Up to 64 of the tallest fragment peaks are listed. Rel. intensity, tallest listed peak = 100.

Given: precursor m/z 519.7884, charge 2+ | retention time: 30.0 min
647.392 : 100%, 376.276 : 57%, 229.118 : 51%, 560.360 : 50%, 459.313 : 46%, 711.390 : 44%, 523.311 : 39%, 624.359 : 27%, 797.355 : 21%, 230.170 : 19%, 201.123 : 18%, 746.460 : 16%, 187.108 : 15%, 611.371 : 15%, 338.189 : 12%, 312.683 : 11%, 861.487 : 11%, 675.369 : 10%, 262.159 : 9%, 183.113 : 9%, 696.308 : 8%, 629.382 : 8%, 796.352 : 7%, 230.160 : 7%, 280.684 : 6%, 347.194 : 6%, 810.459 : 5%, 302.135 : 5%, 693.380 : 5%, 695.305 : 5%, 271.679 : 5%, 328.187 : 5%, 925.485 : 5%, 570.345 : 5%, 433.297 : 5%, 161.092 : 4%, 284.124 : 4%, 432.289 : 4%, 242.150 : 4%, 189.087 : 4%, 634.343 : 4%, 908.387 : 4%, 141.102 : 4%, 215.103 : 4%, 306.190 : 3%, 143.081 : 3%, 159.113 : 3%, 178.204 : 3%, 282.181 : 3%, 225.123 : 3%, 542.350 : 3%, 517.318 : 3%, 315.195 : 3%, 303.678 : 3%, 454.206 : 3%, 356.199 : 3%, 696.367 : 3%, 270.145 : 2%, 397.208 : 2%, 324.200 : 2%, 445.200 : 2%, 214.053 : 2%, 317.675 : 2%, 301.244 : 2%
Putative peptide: LDVSTM(+15.99)K(+229.16)
P(correct): 99%
Also possible: none
Formula: C41[13C]4H80N9[15N]O15S
Monoisotopic mass: 1037.5630 Da
Error: -0.7 ppm
Intensity explained: 69%
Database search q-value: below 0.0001
Observed mass: 1037.562 Da
Fragment matches:
647.392 : 100% y4-CH4SO, 376.276 : 57% y1, 229.118 : 51% b2, 560.360 : 50% y3-CH4SO, 459.313 : 46% y2-CH4SO, 711.390 : 44% y4, 523.311 : 39% y2, 624.359 : 27% y3, 797.355 : 21% ?, 230.170 : 19% whole tag, 201.123 : 18% a2, 746.460 : 16% y5-CH4SO, 187.108 : 15% ?, 611.371 : 15% ?, 338.189 : 12% ?, 312.683 : 11% ?, 861.487 : 11% y6-CH4SO, 675.369 : 10% ?, 262.159 : 9% ?, 183.113 : 9% ?, 696.308 : 8% ?, 629.382 : 8% ?, 796.352 : 7% ?, 230.160 : 7% ?, 280.684 : 6% ?, 347.194 : 6% y4-H2O++, 810.459 : 5% y5, 302.135 : 5% internal DVS, 693.380 : 5% y4-H2O, 695.305 : 5% ?, 271.679 : 5% ?, 328.187 : 5% b3, 925.485 : 5% y6, 570.345 : 5% ?, 433.297 : 5% ?, 161.092 : 4% ?, 284.124 : 4% internal DVS-H2O, 432.289 : 4% ?, 242.150 : 4% ?, 189.087 : 4% ?, 634.343 : 4% ?, 908.387 : 4% ?, 141.102 : 4% ?, 215.103 : 4% ?, 306.190 : 3% ?, 143.081 : 3% ?, 159.113 : 3% ?, 178.204 : 3% ?, 282.181 : 3% ?, 225.123 : 3% ?, 542.350 : 3% ?, 517.318 : 3% ?, 315.195 : 3% ?, 303.678 : 3% ?, 454.206 : 3% ?, 356.199 : 3% y4++, 696.367 : 3% ?, 270.145 : 2% ?, 397.208 : 2% b4-H2O, 324.200 : 2% y4-CH4SO++, 445.200 : 2% ?, 214.053 : 2% ?, 317.675 : 2% ?, 301.244 : 2% ?

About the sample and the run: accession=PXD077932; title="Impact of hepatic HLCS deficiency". Organism(s): Mus musculus. enzyme=trypsin. The peptide ions were fragmented by HCD; the mass spectrometer was Orbitrap Fusion Lumos.